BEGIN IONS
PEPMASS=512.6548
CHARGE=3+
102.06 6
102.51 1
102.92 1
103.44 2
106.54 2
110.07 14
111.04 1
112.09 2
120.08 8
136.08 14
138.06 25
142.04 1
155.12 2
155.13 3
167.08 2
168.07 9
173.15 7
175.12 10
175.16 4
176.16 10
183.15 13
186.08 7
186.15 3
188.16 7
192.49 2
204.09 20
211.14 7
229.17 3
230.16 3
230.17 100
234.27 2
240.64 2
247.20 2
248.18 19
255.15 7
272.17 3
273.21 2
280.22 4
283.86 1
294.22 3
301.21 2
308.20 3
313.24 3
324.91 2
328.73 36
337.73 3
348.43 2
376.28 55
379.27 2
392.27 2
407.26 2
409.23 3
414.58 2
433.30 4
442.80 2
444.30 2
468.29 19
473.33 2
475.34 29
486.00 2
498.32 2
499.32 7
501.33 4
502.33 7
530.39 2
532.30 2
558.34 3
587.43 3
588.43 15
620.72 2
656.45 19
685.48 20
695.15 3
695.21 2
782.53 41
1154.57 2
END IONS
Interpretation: (+229.16)-K(+229.16)S(+79.97)PPLVK(+229.16), high
Modified residues: a TMT 6/10/11-plex tag on the N-terminus, a TMT 6/10/11-plex tag on K1, phosphorylation on S2 and a TMT 6/10/11-plex tag on K7
Elemental formula: C60[13C]12H126N12[15N]3O18P
Mass error: -2.0 ppm
Matched intensity: 51%
Bonds covered: 6 of 6
Source protein: C-myc promoter-binding protein (DENND4A, Q7Z401)
Taxon: Homo sapiens
Observed mass: 1534.943 Da
What each peak is:
- 229.17: y_4 3+
- 230.17: whole tag
- 294.22: b_1 2+
- 308.20: int PPL
- 328.73: b_2-H3PO4 2+
- 376.28: y_1
- 407.26: int PPLV
- 475.34: y_2
- 587.43: b_1
- 588.43: y_3
- 656.45: b_2-H3PO4
- 685.48: y_4
- 782.53: y_5

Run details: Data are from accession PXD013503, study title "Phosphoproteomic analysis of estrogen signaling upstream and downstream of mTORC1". This sample is of Homo sapiens origin. Sample conditions: strain: MCF-7; material: cells; mixed conditions: estrogen; estrogen plus rapamycin. Measured on Q Exactive.